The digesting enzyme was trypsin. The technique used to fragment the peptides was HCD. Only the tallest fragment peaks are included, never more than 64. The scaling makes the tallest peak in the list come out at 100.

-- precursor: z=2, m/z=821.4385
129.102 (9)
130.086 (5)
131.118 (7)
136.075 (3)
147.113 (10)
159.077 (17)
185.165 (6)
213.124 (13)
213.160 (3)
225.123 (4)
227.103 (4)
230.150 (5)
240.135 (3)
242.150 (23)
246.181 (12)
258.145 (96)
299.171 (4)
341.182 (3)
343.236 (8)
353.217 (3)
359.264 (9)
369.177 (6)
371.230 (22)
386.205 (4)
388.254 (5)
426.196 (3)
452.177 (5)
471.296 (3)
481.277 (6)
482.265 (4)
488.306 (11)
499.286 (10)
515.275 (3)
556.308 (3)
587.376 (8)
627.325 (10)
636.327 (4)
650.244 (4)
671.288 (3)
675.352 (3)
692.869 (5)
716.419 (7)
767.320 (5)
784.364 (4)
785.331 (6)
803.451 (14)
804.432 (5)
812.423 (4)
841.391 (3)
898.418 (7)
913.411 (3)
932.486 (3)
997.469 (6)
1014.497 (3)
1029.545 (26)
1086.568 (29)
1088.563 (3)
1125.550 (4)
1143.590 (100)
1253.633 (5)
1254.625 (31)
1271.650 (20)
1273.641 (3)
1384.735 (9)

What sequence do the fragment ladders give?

Precursor (2+) at m/z 821.4385: neutral mass 1640.862 Da.

y ladder from the C-terminus, baseline water + proton = 19.018:
y1 147.113: +128.095 = K
y2 246.181: +99.068 = V
y3 359.264: +113.083 = L/I
y4 488.306: +129.042 = E
y5 587.376: +99.070 = V
y6 716.419: +129.043 = E
y7 803.451: +87.032 = S
y8 932.486: +129.035 = E
y9 1029.545: +97.059 = P
y10 1086.568: +57.023 = G
y11 1143.590: +57.022 = G
y12 1271.650: +128.060 = Q
y13 1384.735: +113.085 = L/I
Beyond the last y ion, up to the whole peptide (MH+): 257.13 = a gap consistent with A + W, or E + K, or R + T

For the b series, read from the N-terminus and start from a proton (1.007):
b2 159.077: +158.070 = a gap consistent with A + S, or G + T
b3 258.145: +99.068 = V
b4 371.230: +113.085 = L/I
b5 499.286: +128.056 = Q
b6 556.308: +57.022 = G

Sequence with mass gaps: <gap 158.070>VLQGGPESEVELVK. I and L are not distinguished.

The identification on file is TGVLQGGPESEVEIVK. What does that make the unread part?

158.070 Da is TG, whose residues add up to 158.069.
Calculated mass 1640.862 Da; observed 1640.862 Da.

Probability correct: 99%
Assignments: 129.102 y1-H2O, 130.086 y1-NH3, 147.113 y1, 159.077 b2, 185.165 internal VL-CO, 213.160 internal VL, 227.103 internal PE, 230.150 a3, 240.135 b3-H2O, 242.150 internal LQ, 246.181 y2, 258.145 b3, 299.171 internal LQG, 343.236 a4, 353.217 b4-H2O, 359.264 y3, 371.230 b4, 471.296 a5, 481.277 b5-H2O, 482.265 b5-NH3, 488.306 y4, 499.286 b5, 515.275 y9 2+, 556.308 b6, 587.376 y5, 627.325 y12-H2O 2+, 636.327 y12 2+, 671.288 internal PESEVE, 692.869 y13 2+, 716.419 y6, 803.451 y7, 932.486 y8, 1029.545 y9, 1086.568 y10, 1143.590 y11, 1253.633 y12-H2O, 1254.625 y12-NH3, 1271.650 y12, 1384.735 y13